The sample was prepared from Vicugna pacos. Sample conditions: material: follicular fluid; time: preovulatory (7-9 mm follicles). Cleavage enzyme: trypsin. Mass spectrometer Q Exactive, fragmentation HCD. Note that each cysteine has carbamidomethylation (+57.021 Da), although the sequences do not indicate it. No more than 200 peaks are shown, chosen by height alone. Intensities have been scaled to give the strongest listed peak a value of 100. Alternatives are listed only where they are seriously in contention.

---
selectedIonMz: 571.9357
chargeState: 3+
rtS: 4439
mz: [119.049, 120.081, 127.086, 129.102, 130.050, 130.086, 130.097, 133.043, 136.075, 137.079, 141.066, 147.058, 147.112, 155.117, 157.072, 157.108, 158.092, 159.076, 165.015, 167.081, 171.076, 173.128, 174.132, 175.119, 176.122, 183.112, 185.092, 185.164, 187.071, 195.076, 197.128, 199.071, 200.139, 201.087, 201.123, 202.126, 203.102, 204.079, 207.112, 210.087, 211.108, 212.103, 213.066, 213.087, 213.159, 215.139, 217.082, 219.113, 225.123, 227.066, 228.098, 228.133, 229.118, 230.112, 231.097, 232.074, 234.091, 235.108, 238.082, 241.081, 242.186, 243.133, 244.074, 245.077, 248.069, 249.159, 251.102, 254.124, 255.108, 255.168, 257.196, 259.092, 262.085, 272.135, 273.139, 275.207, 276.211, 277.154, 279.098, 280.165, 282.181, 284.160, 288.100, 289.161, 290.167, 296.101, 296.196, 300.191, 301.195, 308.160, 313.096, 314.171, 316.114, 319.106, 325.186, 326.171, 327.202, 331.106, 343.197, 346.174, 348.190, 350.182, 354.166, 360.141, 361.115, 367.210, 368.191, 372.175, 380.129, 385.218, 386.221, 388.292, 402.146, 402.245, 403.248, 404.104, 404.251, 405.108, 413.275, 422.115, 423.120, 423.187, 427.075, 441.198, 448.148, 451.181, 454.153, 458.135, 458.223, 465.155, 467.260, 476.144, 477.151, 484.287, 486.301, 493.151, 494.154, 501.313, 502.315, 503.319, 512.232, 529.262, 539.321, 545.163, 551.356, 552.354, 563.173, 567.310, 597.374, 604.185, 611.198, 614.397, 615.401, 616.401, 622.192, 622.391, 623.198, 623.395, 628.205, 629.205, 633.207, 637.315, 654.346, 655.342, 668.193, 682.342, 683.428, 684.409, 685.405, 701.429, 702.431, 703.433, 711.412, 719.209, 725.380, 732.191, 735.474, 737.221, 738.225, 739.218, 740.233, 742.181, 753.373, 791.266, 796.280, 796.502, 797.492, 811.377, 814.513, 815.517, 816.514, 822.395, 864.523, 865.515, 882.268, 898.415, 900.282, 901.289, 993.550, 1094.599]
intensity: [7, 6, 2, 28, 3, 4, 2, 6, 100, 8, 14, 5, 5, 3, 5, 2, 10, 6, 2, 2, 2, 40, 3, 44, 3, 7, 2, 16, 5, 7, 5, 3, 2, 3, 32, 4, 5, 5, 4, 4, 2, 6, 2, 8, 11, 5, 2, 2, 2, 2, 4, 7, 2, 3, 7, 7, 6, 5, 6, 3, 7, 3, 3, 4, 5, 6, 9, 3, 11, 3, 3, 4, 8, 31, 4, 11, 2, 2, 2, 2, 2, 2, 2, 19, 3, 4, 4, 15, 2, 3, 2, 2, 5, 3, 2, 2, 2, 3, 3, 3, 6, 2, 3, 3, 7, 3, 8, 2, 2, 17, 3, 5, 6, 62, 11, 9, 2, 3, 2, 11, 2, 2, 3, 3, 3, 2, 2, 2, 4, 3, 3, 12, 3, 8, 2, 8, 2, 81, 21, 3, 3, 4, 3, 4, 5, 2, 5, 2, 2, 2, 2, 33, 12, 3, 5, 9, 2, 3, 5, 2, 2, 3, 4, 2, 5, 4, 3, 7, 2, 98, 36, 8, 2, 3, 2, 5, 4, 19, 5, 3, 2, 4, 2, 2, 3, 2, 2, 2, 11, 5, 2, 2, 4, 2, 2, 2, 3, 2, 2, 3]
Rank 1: (carb)-MSCAEDYLSLVLNR
Confidence: good
Chemical formula: C71H116N20O25S2 | Calculated monoisotopic mass: 1712.7862 Da | Explained intensity: 69% | Source protein: Albumin (ALB, A0A6I9IHM8) | Measured neutral mass: 1712.785 Da
Fragment assignments: 175.119 y(1)+ | 289.161 y(2)+ | 402.245 y(3)+ | 501.313 y(4)+ | 614.397 y(5)+ | 701.429 y(6)+ | 814.513 y(7)+ | 262.085 b(2)+ | 422.115 b(3)+ | 493.151 b(4)+ | 622.192 b(5)+ | 737.221 b(6)+ | 900.282 b(7)+ | 157.108 y(1)-H2O+ | 158.092 y(1)-NH3+ | 272.135 y(2)-NH3+ | 385.218 y(3)-NH3+ | 484.287 y(4)-NH3+ | 597.374 y(5)-NH3+ | 684.409 y(6)-NH3+ | 796.502 y(7)-H2O+ | 797.492 y(7)-NH3+ | 244.074 b(2)-H2O+ | 404.104 b(3)-H2O+ | 604.185 b(5)-H2O+ | 719.209 b(6)-H2O+ | 882.268 b(7)-H2O+ | 147.058 a(1)+ | 234.091 a(2)+ | 465.155 a(4)+ | 173.128 int. LS-CO | 183.112 int. LS-H2O | 185.164 int. LV-CO | 200.139 int. LN-CO | 201.087 int. AE | 201.123 int. LS | 204.079 int. CA-CO | 213.159 int. LV | 217.082 int. ED-CO | 227.066 int. ED-H2O | 228.133 int. LN | 232.074 int. CA | 245.077 int. ED | 248.069 int. SC | 249.159 int. YL-CO | 251.102 int. DY-CO | 277.154 int. YL | 279.098 int. DY | 282.181 int. SLV-H2O | 300.191 int. SLV | 316.114 int. AED | 319.106 int. SCA | 327.202 int. VLN | 361.115 int. CAE | 413.275 int. LSLV | 448.148 int. SCAE | 476.144 int. CAED | 133.043 immonium C(cam) | 136.075 immonium Y | 137.079 immonium Y isotope | 174.132 int. LS-CO isotope | 176.122 y(1)+ isotope | 202.126 int. LS isotope | 273.139 y(2)-NH3+ isotope | 290.167 y(2)+ isotope | 301.195 int. SLV isotope | 386.221 y(3)-NH3+ isotope | 403.248 y(3)+ isotope | 404.251 y(3)+ 2nd isotope | 405.108 b(3)-H2O+ isotope | 423.120 b(3)+ isotope | 477.151 int. CAED isotope | 494.154 b(4)+ isotope | 502.315 y(4)+ isotope | 503.319 y(4)+ 2nd isotope | 615.401 y(5)+ isotope | 616.401 y(5)+ 2nd isotope | 623.198 b(5)+ isotope | 702.431 y(6)+ isotope | 703.433 y(6)+ 2nd isotope | 738.225 b(6)+ isotope | 815.517 y(7)+ isotope | 816.514 y(7)+ 2nd isotope | 901.289 b(7)+ isotope